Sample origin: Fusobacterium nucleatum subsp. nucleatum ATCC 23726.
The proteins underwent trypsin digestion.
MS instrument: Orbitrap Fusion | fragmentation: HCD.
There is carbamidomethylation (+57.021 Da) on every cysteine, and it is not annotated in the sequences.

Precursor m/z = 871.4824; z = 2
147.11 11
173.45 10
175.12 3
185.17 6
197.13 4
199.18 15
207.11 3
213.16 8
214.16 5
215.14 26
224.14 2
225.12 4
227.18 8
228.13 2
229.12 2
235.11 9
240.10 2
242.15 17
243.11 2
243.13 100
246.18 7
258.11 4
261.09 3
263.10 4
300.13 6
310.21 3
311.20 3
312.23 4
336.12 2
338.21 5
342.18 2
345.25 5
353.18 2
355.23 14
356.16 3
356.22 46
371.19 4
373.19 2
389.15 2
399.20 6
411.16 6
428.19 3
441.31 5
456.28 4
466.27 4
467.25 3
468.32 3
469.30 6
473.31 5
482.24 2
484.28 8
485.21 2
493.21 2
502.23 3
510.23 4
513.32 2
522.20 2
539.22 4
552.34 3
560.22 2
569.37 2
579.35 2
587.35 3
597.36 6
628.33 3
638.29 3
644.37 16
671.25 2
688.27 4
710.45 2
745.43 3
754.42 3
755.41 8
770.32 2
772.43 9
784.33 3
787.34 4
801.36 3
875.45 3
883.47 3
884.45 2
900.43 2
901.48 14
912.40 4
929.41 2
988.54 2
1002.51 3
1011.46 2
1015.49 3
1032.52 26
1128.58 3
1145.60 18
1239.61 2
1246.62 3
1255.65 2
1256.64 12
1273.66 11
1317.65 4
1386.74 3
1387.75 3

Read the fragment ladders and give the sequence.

Given a precursor m/z of 871.4824 and a charge of 2+, the neutral mass equals 1740.950 Da.

y ions, from the C-terminus, starting at water plus a proton (19.018):
y1 147.11: +128.09 = K
y2 246.18: +99.07 = V
y3 345.25: +99.07 = V
y4 473.31: +128.06 = Q
y5 587.35: +114.04 = N
y6 644.37: +57.02 = G
y7 772.43: +128.06 = Q
y8 901.48: +129.05 = E
y9 1032.52: +131.04 = M
y10 1145.60: +113.08 = L/I
y11 1273.66: +128.06 = Q
y12 1386.74: +113.08 = L/I
Last y ion to MH+: 355.22 = a gap (residues unknown)

From a start of one proton (1.007), the b ions read from the N-terminal end:
b2 243.13: +242.12 = a gap that may be E + L/I, or K + N (this step gives no order)
b3 356.22: +113.09 = L/I
b4 469.30: +113.08 = L/I
b5 597.36: +128.06 = Q
b6 710.45: +113.09 = L/I

From these steps alone: [242.12]LLQLMEQGNQVVK. L stands for leucine or isoleucine, which have the same mass.

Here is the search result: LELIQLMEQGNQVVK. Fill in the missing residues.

Gap 242.12 -> LE (242.127)
Total: 1740.944 Da calculated, 1740.950 Da from the precursor.

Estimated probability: 99%
What each peak is: 243.13 b2, 356.22 b3, 1032.52 y9, 215.14 a2, 1145.60 y10, 242.15 IQ internal, 644.37 y6, 199.18 LI-CO internal, 901.48 y8, 355.23 LIQ internal, 1256.64 y11-NH3, 1273.66 y11, 147.11 y1, 772.43 y7, 755.41 y7-NH3, 227.18 LI internal, 484.28 ELIQ internal, 246.18 y2, 469.30 b4, 597.36 b5, 399.20 GNQV internal, 300.13 QGN internal, 338.21 b3-H2O, 473.31 y4, 214.16 IQ-CO internal, 441.31 a4, 345.25 y3, 225.12 b2-H2O, 456.28 y4-NH3, 258.11 EQ internal, 587.35 y5, 1387.75 y12 isotope, 261.09 ME internal, 428.19 QGNQ internal, 1015.49 y9-NH3, 628.33 y11-H2O++, 883.47 y8-H2O, 468.32 LIQL internal, 502.23 QLME internal, 1386.74 y12, 1128.58 y10-NH3, 373.19 QLM internal, 243.11 NQ internal, 240.10 EQ-H2O internal, 389.15 MEQ internal, 569.37 a5, 1255.65 y11-H2O, 342.18 NQV internal, 579.35 b5-H2O, 710.45 b6, 228.13 QV internal, 884.45 y8-NH3